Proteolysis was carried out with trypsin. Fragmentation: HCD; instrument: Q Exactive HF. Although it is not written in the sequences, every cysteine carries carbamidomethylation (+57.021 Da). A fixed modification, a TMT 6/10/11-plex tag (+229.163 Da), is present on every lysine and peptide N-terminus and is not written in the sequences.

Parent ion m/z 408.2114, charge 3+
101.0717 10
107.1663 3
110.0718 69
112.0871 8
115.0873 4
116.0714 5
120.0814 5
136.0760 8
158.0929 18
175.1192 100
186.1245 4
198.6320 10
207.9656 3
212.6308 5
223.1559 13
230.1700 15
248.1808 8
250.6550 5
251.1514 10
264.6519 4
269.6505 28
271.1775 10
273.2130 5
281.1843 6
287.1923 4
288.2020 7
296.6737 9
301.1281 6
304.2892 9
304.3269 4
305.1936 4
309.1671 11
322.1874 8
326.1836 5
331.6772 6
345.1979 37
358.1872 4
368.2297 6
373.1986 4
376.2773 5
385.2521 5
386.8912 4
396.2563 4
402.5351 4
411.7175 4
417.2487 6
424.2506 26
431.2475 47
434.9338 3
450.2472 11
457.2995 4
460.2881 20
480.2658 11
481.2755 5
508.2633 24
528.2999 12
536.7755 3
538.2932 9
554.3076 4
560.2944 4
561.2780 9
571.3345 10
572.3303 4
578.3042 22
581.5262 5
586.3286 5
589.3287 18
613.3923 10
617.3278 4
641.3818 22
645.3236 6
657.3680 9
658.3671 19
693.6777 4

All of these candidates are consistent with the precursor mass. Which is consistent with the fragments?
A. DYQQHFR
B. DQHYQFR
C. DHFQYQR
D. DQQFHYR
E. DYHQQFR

E, namely DYHQQFR. Ion types: b and y; matched: 5 for A, 4 for B, 2 for C, 2 for D and 8 for E.

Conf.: 99%
Peaks accounted for:
* 101.07 = imm(Q)
* 110.07 = imm(H)
* 112.09 = imm(R-NH3)
* 120.08 = imm(F)
* 136.08 = imm(Y)
* 158.09 = y1-NH3
* 175.12 = y1
* 230.17 = tag ion
* 301.13 = int YH
* 322.19 = y2
* 345.20 = b1
* 358.19 = y5++
* 402.54 = prec-NH3+++
* 450.25 = y3
* 480.27 = a2
* 508.26 = b2
* 560.29 = y4-H2O
* 561.28 = y4-NH3
* 578.30 = y4
* 617.33 = a3
* 645.32 = b3